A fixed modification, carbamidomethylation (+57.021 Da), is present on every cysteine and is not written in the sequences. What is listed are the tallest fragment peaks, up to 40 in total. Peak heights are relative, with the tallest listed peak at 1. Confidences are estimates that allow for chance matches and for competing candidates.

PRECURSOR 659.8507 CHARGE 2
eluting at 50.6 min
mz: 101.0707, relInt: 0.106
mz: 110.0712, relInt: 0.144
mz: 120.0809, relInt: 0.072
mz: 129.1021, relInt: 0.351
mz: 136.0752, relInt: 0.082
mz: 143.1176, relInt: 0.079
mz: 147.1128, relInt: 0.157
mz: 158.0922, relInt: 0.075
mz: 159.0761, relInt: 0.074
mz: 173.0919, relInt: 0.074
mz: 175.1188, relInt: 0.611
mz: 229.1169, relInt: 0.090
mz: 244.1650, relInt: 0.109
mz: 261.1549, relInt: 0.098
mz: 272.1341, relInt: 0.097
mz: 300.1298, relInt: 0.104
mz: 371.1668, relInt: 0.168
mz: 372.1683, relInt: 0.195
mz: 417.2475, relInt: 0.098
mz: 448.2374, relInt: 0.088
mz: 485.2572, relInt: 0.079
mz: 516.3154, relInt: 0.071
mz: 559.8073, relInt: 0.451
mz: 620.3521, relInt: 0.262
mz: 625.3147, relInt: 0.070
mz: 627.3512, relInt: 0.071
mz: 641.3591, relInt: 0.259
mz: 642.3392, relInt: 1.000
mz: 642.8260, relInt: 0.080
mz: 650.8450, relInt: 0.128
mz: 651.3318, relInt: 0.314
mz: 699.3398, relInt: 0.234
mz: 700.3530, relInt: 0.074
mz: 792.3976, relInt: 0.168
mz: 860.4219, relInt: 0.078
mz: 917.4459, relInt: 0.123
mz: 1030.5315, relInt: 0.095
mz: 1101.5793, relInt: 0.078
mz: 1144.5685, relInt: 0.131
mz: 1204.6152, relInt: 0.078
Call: AEGLRGDAFLNR
Probability: 0.90
Mods: none; Chemical formula: C56H91N19O18; Calculated monoisotopic mass: 1317.6789 Da; Error: +6.0 ppm; Share of listed intensity explained: 43%; Bonds covered: 6 of 11; Precursor neutral mass: 1317.687 Da; Residues the ladder does not order: A1-E2, G3-R5, G6-D7, A8-F9
Peaks accounted for: 120.08 Imm-F, 158.09 y1-NH3+, 173.09 a2+, 175.12 y1+, 272.13 y2-NH3+, 559.81 y10++, 620.35 y5+, 650.85 prec-H2O++, 651.33 prec-NH3++, 699.34 b7+, 792.40 y7+, 917.45 b9+, 1030.53 b10+, 1101.58 y10-NH3+, 1144.57 b11+

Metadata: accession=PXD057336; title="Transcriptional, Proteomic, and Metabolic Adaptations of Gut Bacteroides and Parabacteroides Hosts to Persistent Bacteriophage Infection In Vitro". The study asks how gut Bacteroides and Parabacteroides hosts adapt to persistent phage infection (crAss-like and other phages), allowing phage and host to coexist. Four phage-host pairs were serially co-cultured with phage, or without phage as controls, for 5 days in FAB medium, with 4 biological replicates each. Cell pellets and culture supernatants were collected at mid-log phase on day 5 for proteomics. The protein sample was treated with trypsin for digestion. Which instrument and fragmentation? Orbitrap Exploris 480 and HCD.